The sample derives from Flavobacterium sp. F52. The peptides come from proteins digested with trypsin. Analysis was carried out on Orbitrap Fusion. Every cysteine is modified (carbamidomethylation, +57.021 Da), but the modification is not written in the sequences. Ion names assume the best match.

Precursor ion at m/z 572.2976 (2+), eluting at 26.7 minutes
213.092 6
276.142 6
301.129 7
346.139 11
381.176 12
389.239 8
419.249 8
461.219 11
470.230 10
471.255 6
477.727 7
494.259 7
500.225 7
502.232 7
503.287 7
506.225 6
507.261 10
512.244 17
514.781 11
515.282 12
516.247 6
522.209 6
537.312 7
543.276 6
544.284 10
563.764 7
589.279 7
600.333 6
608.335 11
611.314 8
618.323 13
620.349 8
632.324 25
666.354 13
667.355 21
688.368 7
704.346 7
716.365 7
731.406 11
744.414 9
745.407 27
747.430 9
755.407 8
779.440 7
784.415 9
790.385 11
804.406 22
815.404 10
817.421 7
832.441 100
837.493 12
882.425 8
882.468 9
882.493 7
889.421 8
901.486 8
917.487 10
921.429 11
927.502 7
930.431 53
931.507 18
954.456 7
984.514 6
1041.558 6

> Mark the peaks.
| m/z | ion |
|---|---|
| 381.176 | b4-18 |
| 389.239 | y3 |
| 494.259 | b5-18 |
| 514.781 | y9^2 |
| 515.282 | y9^2 isotope |
| 632.324 | y5 |
| 745.407 | y6 |
| 832.441 | y7 |
| 931.507 | y8 |

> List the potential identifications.
DPVSIENIEK, 0.99

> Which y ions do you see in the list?
y3, y5, y6, y7, y8 and y9.